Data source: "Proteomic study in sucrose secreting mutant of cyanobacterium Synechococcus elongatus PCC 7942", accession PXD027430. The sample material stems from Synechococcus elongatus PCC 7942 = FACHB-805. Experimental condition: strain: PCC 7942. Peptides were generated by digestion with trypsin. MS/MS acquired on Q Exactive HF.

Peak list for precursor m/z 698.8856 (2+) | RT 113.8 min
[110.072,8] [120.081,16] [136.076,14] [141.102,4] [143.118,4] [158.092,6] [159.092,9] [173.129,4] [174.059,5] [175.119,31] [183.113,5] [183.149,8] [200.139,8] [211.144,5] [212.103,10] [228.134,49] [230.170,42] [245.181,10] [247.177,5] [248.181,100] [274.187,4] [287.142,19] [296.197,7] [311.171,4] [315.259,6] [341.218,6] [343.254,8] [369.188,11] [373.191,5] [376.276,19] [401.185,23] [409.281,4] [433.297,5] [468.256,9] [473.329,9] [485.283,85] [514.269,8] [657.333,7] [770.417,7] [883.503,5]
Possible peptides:
1. [Acetyl]-MLNLLLGDPNVR | 99%
Modifications: acetylation on the N-terminus
Theoretical neutral mass: 1395.7544 Da
Mass error: +1.6 ppm
Explained intensity: 38%
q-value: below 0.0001
Stretches of unproven order: G7-D8, P9-N10
Ions assigned: y1 = 175.119 | y2 = 274.187 | y4 = 485.283 | y6 = 657.333 | y7 = 770.417 | y8 = 883.503 | b1 = 174.059 | b2 = 287.142 | b3 = 401.185 | b4 = 514.269 | y1-NH3 = 158.092 | y4-NH3 = 468.256 | a3 = 373.191 | int. PNV = 311.171 | int. LNL = 341.218